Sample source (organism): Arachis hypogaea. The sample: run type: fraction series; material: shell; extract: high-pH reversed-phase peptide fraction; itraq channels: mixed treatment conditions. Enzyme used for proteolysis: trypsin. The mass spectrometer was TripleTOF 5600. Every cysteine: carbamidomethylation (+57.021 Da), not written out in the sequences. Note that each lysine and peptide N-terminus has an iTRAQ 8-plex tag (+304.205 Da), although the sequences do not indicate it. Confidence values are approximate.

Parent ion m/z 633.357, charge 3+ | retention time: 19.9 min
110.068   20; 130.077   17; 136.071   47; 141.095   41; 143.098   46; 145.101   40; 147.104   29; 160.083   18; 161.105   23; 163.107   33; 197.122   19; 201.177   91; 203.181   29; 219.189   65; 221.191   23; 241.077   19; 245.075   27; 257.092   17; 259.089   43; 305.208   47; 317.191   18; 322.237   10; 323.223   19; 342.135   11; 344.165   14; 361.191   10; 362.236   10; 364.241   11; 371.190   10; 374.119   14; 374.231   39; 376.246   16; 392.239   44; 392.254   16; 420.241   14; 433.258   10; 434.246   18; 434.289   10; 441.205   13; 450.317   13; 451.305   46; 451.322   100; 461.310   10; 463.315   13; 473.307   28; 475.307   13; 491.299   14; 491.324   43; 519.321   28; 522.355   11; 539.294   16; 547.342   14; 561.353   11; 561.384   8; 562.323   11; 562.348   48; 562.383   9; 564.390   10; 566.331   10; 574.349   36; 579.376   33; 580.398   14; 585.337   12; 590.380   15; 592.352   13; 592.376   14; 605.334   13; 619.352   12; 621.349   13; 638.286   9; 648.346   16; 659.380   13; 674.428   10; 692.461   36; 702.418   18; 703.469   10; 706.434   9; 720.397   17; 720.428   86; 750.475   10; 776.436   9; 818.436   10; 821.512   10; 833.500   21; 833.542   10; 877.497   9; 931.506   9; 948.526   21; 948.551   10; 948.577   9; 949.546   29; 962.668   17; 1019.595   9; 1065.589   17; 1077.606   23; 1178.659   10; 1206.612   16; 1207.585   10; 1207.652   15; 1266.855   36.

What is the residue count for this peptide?
The peptide has 11 residues.

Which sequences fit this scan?
1. SVTQLDEEIQK [0.99]

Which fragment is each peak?
ion	m/z
int. EIQ	371.19
int. DEE	374.12
b1	392.24
y1-NH3	434.29
y1	451.32
a2	463.32
b2-H2O	473.31
y2-NH3	562.35
b3-H2O	574.35
y2	579.38
b3	592.35
y3	692.46
b4-H2O	702.42
b4	720.43
y4	821.51
b5	833.50
b6-NH3	931.51
b6	948.53
y6	1065.59
y7	1178.66
b8	1206.61

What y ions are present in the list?
y1, y2, y3, y4, y6 and y7.

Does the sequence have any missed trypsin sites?
No missed cleavages.

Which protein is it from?
GB1/RHD3-type G domain-containing protein (Ahy_B06g079927, A0A444YGJ7), residues 382 to 392 (not unique: other genes encoding it, 1).